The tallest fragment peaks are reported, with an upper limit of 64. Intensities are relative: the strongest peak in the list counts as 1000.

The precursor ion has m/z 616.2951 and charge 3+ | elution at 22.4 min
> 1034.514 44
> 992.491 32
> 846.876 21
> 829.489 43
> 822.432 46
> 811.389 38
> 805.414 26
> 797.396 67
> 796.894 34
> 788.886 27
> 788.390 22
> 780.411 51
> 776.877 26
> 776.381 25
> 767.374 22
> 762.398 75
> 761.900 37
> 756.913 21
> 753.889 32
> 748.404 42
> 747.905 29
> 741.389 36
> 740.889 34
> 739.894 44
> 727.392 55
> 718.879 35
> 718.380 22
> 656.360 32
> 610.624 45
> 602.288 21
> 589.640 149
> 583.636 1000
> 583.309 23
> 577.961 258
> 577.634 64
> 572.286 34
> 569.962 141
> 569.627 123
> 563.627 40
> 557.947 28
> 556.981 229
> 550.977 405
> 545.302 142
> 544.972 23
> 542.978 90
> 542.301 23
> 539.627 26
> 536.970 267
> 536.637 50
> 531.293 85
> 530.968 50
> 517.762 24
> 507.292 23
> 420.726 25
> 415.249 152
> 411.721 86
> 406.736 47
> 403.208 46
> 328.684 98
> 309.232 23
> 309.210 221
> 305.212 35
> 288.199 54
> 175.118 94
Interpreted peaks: 175.118 [y1], 403.208 [y3], 656.360 [y5], 328.684 [y5²⁺], 309.210 [b2²⁺], 822.432 [y7-H3PO4], 411.721 [y7-H3PO4²⁺], 829.489 [b4-H3PO4], 415.249 [b4-H3PO4²⁺], 583.636 [prec-H3PO4³⁺], 610.624 [prec-NH3³⁺], 305.212 [tag ion]
Possible sequences:
1. [+304.2071]-RRET[+79.9663]PS[+79.9663]PRPMR	firm, 99%
Calculated mass: 1845.8759 Da
Matched intensity: 36%
Bond coverage: 4 of 10
Protein's organism: Homo sapiens
Neutral mass: 1845.863 Da
Order not fixed by the main ion series: R1-R2, E3-S6, P7-R8, P9-M10

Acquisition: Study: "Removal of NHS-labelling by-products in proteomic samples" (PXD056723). The study covers Homo sapiens and Bos taurus. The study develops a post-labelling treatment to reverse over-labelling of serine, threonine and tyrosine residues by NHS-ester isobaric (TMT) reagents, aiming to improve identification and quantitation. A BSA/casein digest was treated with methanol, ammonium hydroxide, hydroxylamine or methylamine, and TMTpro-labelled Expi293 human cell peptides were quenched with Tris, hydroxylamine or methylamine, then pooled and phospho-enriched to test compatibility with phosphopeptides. Recorded for this sample: strain: Expi293; material: cell line tryptic peptides; treatment: pooled quench conditions; extract: phosphopeptide enriched (Zr IMAC); pooled channels: Tris, hydroxylamine, methylamine quench. Digestion: trypsin. Peptides were fragmented with HCD and the spectra were recorded on Orbitrap Ascend.